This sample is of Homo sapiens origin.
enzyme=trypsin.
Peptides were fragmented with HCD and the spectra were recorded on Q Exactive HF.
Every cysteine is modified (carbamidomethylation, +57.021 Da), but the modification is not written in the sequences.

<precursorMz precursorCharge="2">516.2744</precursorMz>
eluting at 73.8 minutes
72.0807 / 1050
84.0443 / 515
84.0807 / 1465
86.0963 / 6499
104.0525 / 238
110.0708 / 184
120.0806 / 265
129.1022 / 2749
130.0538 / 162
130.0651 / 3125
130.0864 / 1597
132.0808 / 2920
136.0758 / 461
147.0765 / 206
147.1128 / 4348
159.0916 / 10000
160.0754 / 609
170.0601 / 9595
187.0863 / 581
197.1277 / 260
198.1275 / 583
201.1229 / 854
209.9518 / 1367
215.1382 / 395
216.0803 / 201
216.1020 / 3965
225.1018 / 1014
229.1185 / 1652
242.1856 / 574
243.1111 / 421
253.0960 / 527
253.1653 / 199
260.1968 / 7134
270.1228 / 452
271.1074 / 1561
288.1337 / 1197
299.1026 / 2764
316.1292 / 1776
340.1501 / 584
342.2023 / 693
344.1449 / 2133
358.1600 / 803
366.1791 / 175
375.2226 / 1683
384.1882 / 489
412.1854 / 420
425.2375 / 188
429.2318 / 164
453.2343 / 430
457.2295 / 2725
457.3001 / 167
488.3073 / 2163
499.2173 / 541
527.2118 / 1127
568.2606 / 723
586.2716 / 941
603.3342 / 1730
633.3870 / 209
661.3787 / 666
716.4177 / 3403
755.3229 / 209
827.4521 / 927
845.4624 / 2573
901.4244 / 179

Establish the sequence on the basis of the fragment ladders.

The precursor is at m/z 516.2744, its charge is 2+, and its neutral mass is 1030.534 Da.

y ladder, starting at 19.018 for water plus a proton, read from the C-terminus:
y1 147.1128: +128.0950 = K
y2 260.1968: +113.0840 = L/I
y3 375.2226: +115.0258 = D
y4 488.3073: +113.0847 = L/I
y5 603.3342: +115.0269 = D
y6 716.4177: +113.0835 = L/I
y7 845.4624: +129.0447 = E
From the end of the y ladder to the whole peptide (MH+): 186.08 = W

The peptide that matches is WELDLDIK, with a calculated mass of 1030.534 Da. The mass differences alone cannot distinguish L from I.

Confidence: confident
Peak annotations:
- immonium W, 159.0916
- y2, 260.1968
- immonium L/I, 86.0963
- y1, 147.1128
- y6, 716.4177
- y1-H2O, 129.1022
- internal-LDLD, 457.2295
- y7, 845.4624
- y4, 488.3073
- internal-DLD, 344.1449
- b2, 316.1292
- y5, 603.3342
- y3, 375.2226
- internal-LD, 229.1185
- y1-NH3, 130.0864
- immonium K-NH3, 84.0807
- a2, 288.1337
- y7-H2O, 827.4521
- internal-LD-CO, 201.1229
- internal-ELD, 358.1600
- internal-LDL, 342.2023
- internal-ELD-H2O, 340.1501
- y2-H2O, 242.1856
- immonium E-H2O, 84.0443